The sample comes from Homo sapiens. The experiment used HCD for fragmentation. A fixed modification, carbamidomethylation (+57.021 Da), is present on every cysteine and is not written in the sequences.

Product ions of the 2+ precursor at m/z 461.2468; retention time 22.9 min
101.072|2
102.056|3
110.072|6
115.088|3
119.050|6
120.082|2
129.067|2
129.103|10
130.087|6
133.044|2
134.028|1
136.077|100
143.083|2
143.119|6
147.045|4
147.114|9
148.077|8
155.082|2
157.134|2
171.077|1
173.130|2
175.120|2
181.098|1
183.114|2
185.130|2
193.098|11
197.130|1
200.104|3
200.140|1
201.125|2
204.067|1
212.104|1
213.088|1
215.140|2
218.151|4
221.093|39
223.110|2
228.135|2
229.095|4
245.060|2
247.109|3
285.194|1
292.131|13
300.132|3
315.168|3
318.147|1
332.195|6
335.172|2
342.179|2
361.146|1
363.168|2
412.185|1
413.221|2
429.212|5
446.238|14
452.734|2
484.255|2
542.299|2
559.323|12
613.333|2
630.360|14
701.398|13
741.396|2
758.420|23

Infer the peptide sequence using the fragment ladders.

A precursor at m/z 461.2468 with charge 2+ means a neutral mass of 920.479 Da.

y fragments, read from the C-terminus, starting with one water and one proton (19.018):
y1 147.114: +128.096 = K
y2 218.151: +71.037 = A
y3 332.195: +114.044 = N
y4 446.238: +114.043 = N
y5 559.323: +113.085 = L/I
y6 630.360: +71.037 = A
y7 701.398: +71.038 = A
y8 758.420: +57.022 = G
Gap from the last y ion to MH+: 163.07 = Y

We read the b series from the N-terminus, starting from a proton (1.007):
b2 221.093: +220.086 = a gap that fits G + Y (order open)
b3 292.131: +71.038 = A
b4 363.168: +71.037 = A

The matched peptide is YGAAINNAK, calculated mass 920.472 Da. The mass differences alone cannot distinguish L from I.

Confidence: 99%
Interpreted peaks:
  101.072 int GA-CO
  115.088 int AA-CO
  129.067 int GA
  129.103 y1-H2O
  130.087 y1-NH3
  136.077 imm. Y
  143.083 int AA
  147.114 y1
  157.134 int AI-CO
  185.130 int AI
  193.098 a2
  200.104 int GAA
  200.140 y2-H2O
  201.125 y2-NH3
  218.151 y2
  221.093 b2
  228.135 int IN
  229.095 int NN
  292.131 b3
  300.132 int NNA
  315.168 y3-NH3
  332.195 y3
  335.172 a4
  342.179 int INN
  363.168 b4
  429.212 y4-NH3
  446.238 y4
  452.734 precursor-NH3++
  542.299 y5-NH3
  559.323 y5
  613.333 y6-NH3
  630.360 y6
  701.398 y7
  741.396 y8-NH3
  758.420 y8